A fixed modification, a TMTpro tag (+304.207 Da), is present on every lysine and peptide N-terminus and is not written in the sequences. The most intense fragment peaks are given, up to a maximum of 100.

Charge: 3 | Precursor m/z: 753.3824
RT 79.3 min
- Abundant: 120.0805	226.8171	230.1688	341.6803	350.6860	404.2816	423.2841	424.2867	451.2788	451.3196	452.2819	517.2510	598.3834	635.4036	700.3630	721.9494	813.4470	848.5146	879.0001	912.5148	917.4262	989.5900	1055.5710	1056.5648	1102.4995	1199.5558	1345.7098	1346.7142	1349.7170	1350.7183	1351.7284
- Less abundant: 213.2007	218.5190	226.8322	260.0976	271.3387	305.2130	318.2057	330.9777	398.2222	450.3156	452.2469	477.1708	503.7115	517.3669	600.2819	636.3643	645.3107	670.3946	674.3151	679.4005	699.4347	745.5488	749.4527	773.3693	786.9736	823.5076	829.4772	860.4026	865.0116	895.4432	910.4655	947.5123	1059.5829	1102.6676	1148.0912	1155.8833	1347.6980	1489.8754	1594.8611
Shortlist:
  M[Oxidation]FTLVFPGQGSQQPGMGR, 99%
Mods: oxidation on M1; Matched intensity: 32%; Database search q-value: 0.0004; From protein: Malonyl CoA-acyl carrier protein transacylase (fabD, Q6MLJ6); Protein's organism: Bdellovibrio bacteriovorus; Precursor neutral mass: 2257.125 Da; Residues the ladder does not order: F2-T3, G8-Q9, P14-R18
Peak annotations:
120.0805	imm(F)
305.2130	whole tag
452.2469	b1
517.2510	y5
600.2819	y12^2+
636.3643	b3-CH4SO
645.3107	y6
700.3630	b3
749.4527	b4-CH4SO
773.3693	y7
813.4470	b4
848.5146	b5-CH4SO
860.4026	y8
895.4432	y17-NH3^2+
912.5148	b5
917.4262	y9
1059.5829	b6
1102.4995	y11
1199.5558	y12

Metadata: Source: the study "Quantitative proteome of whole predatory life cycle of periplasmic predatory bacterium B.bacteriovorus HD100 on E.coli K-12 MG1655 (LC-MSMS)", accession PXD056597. The sample was obtained from Bdellovibrio bacteriovorus HD100. The sample: strain: HD100 and K-12 MG1655; material: cell pellet; genotype: wild type; medium: Ca/HEPES buffer. The sample was digested using trypsin. Acquired on Orbitrap Fusion Lumos.